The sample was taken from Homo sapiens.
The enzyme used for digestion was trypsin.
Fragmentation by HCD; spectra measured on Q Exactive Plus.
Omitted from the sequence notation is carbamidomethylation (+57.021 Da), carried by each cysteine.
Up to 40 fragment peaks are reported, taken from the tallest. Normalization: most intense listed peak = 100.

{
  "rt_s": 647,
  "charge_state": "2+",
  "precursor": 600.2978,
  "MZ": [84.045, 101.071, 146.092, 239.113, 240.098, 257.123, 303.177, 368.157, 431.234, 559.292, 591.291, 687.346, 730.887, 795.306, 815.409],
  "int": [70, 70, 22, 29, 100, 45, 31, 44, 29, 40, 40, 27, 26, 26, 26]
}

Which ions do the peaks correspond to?
Q-17 immonium = 84.045 | a1 = 101.071 | b2-18 = 239.113 | b2-17 = 240.098 | b2 = 257.123 | y2 = 303.177 | b3-17 = 368.157 | y3 = 431.234 | y4 = 559.292 | parent-18^2 = 591.291 | y5 = 687.346 | y6 = 815.409

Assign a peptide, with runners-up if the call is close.
* QQQQQQQQR - secure, 99%

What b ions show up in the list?
b2.